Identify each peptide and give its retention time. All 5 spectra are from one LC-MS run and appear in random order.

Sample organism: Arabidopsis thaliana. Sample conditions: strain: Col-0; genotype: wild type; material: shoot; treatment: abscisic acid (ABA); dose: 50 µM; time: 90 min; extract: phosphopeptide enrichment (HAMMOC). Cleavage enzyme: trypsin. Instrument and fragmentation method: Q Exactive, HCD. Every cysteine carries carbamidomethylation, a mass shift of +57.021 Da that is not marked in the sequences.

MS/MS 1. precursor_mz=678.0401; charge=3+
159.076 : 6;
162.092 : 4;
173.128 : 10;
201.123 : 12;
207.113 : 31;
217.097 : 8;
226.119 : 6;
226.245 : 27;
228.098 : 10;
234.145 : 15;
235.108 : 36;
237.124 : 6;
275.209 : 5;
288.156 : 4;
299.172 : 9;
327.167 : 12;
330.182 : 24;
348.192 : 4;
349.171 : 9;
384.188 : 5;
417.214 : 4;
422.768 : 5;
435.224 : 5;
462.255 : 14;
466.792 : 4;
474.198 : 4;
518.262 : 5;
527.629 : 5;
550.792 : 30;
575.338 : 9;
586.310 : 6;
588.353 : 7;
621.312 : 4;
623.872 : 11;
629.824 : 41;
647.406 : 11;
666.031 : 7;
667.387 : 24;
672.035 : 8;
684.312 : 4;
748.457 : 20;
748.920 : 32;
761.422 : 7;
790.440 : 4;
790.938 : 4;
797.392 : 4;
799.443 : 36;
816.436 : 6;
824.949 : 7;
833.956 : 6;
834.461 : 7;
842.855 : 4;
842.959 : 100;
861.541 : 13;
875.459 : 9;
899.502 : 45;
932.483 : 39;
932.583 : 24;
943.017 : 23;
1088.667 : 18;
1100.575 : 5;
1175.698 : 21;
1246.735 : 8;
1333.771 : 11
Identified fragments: y17^2 (842.959), y18^2 (899.502), b2 (235.108), y16^2 (799.443), y15^2 (748.920), a2 (207.113), b3-18 (330.182), y9 (932.583), y14^2 (667.387), y19^2 (943.017), y12 (1175.698), y7 (748.457), y11 (1088.667), y8 (861.541), int(SI) (201.123), y14 (1333.771), y6 (647.406), y13^2 (623.872), int(SI-28) (173.128), b2-18 (217.097), y13 (1246.735), precursor-18^3 (672.035), y12^2 (588.353), y17-18^2 13C (834.461), int(SA) (159.076), y17-18^2 (833.956), y2 (275.209), b5-18 (518.262), b4 (435.224), y9^2 (466.792), b3 (348.192), y16-17^2 (790.938), b4-18 (417.214), y16-18^2 (790.440), int(SIS) (288.156)
Ranking: {"FSISTYSASGVALTSTALKK": "99%"}
RT (min): 90.1

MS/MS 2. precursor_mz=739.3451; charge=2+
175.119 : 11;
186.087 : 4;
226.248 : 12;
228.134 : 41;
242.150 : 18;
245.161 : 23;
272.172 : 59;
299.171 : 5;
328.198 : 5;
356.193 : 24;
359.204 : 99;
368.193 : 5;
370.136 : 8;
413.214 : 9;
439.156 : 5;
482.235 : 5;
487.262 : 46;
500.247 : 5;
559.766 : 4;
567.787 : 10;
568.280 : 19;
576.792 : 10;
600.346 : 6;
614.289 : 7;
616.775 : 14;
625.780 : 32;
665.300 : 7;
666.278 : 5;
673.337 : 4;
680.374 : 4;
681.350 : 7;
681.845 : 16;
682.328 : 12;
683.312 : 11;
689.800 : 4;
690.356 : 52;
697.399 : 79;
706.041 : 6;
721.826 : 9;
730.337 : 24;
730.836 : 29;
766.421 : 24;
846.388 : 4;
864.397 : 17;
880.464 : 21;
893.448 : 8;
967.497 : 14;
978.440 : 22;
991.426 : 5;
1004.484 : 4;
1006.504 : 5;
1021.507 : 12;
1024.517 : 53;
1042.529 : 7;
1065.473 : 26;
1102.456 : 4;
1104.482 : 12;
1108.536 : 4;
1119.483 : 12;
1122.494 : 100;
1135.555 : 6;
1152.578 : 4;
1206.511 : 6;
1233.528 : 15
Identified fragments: y10 (1122.494), y3 (359.204), y6 (697.399), y2 (272.172), y10-98 (1024.517), precursor-98^2 (690.356), y4 (487.262), b3 (228.134), y11^2 (625.780), precursor-17^2 (730.836), y9 (1065.473), precursor-18^2 (730.337), b4 (356.193), y7-98 (766.421), y8 (978.440), y8-98 (880.464), int(LQ) (242.150), y7 (864.397), y11-17 (1233.528), y11-18^2 (616.775), y9-98 (967.497), y12^2 (682.328), y10-18 (1104.482), b11 (1119.483), b11-98 (1021.507), y1 (175.119), b8-98 (683.312), y11-98^2 (576.792), b5 (413.214), b10-98 (893.448), b7 (614.289), b12 (1206.511), y5 (600.346), b6 (500.247), a4 (328.198), b10 (991.426), b6-18 (482.235), int(GLQ) (299.171), b11-17 (1102.456), y7-18 (846.388), y11-98 (1152.578), b12-98 (1108.536), int(QG) (186.087), y6-17 (680.374)
Ranking: {"GGLQGSNS[Phospho]PIQSPR": "99%"}
RT (min): 37.6

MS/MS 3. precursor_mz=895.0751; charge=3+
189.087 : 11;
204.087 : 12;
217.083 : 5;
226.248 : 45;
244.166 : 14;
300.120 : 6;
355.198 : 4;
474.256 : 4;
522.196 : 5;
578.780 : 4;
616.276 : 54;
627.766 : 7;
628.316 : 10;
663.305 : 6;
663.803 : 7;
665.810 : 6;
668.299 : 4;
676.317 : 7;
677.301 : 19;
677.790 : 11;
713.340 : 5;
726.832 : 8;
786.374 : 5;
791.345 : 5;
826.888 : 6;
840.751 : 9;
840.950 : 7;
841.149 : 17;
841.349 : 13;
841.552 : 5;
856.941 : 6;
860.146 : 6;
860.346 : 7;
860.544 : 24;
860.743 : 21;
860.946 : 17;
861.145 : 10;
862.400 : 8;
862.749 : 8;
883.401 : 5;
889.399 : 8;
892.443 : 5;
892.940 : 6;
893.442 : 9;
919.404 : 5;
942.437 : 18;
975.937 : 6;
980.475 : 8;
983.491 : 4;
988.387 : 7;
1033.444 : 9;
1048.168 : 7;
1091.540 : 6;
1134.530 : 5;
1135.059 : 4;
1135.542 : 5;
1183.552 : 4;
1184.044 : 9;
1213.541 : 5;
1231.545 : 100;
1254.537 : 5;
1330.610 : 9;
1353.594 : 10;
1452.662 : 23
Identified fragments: y11 (1231.545), y11^2 (616.276), b14 (1452.662), b13^2 (677.301), y2 (244.166), b2 (189.087), b13 (1353.594), b13-98^2 (628.316), y16^2 13C2 (893.442), y22^2 13C (1184.044), y9 (1033.444), y12 (1330.610), b14^2 (726.832), precursor-17^3 (889.399), b12^2 (627.766), y6 (676.317), y12^2 (665.810), y16^2 13C (892.940), b3-18 (300.120), y17^2 (975.937), int(S[Phospho]PEK) (522.196), y8 (919.404), b12 (1254.537), y16^2 (892.443), y11-18 (1213.541), int(SE) (217.083), y7 (791.345), b12-98^2 (578.780), y18-98^2 (983.491), y3-18 (355.198), b13-18^2 (668.299), y22^2 (1183.552), y4 (474.256)
Ranking: {"TSESGSALS[Phospho]PEKVVPTNQDSDTEPK": "98%"}
RT (min): 61.8

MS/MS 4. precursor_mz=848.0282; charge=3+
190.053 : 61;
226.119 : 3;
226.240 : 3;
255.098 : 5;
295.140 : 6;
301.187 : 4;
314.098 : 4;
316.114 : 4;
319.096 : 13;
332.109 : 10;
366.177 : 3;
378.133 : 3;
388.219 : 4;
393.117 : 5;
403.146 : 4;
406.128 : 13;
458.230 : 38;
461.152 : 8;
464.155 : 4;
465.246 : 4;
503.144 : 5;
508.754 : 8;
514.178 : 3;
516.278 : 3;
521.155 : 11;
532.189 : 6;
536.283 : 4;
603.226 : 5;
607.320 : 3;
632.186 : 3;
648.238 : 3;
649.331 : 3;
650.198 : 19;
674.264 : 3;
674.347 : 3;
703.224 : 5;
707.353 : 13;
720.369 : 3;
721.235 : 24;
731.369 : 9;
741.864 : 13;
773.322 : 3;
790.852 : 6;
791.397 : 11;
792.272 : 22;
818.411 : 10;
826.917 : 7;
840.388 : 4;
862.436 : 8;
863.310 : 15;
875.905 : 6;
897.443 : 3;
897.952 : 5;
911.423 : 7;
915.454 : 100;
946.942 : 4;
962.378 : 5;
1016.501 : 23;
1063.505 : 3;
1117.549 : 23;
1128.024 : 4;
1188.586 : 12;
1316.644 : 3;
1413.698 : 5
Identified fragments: y11 (915.454), b1 (190.053), y11^2 (458.230), b6 (721.235), y12 (1016.501), y13 (1117.549), b7 (792.272), b5 (650.198), b8 (863.310), b3 (406.128), y17-98^2 (741.864), b2 (319.096), y16^2 (707.353), y14 (1188.586), y18-98^2 (791.397), b4 (521.155), int(ESD) (332.109), y9 (731.369), y12^2 (508.754), int(ESDE) (461.152), y20-98^2 (862.436), y19-98^2 (826.917), y20^2 (911.423), y17^2 (790.852), y19^2 (875.905), b9 (962.378), b4-18 (503.144), y16 (1413.698), b2-64 (255.098), y21-98^2 (897.952), b6-18 (703.224), int(S[Phospho]PQ) (393.117), int(ESD-18) (314.098), int(DEA) (316.114), y4 (388.219), int(S[Phospho]PQA) (464.155), y25-98^2 (1128.024), y21^2 (946.942), y18^2 (840.388), int(SDEA) (403.146), y3 (301.187), int(PQ) (226.119), y6 (516.278), b5-18 (632.186), y8 (674.347), y11-18 (897.443), a3 (378.133), y15 (1316.644), y24-98^2 (1063.505)
Ranking: {"[Acetyl]-M[Oxidation]ESDEAAAVS[Phospho]PQATTPSGGTGASGPK": "99%"}
RT (min): 53.7

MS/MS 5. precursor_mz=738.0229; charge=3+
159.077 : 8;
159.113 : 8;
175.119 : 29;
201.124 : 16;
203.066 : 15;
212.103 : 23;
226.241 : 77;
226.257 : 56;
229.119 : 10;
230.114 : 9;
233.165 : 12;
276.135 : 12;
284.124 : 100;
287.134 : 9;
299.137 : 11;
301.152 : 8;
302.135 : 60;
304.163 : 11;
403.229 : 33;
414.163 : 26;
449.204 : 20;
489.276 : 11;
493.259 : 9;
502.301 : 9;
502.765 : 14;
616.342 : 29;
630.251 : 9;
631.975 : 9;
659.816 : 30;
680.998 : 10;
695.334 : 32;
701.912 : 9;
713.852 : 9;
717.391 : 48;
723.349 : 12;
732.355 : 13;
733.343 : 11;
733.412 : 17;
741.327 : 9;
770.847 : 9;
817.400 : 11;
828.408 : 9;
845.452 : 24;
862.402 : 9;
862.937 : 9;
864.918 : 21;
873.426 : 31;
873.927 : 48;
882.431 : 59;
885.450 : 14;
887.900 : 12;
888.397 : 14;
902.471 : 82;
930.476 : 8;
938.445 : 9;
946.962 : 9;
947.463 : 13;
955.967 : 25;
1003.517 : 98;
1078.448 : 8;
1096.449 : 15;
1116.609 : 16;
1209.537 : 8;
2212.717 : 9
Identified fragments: b3-18 (284.124), y9 (1003.517), y8 (902.471), b3 (302.135), y16^2 (882.431), y16-17^2 (873.927), y6 (717.391), y3 (403.229), y16-18^2 (873.426), y1 (175.119), y5 (616.342), int(PNSD) (414.163), y17^2 (955.967), y7 (845.452), int(PN) (212.103), b4 (449.204), int(VE-28) (201.124), y10 (1116.609), b10 (1096.449), b2 (203.066), y8-17 (885.450), precursor-17^3 (732.355), y17-17^2 (947.463), y2 (304.163), int(PNS) (299.137), int(VE) (229.119), int(QT) (230.114), y17-18^2 (946.962), y4 (502.301), y9-18^2 (493.259), y2-17 (287.134), b10-18 (1078.448), int(TG) (159.077), b11 (1209.537)
Ranking: {"DSVFPNSDSFLTGQTNVVER": "99%"}
RT (min): 98.0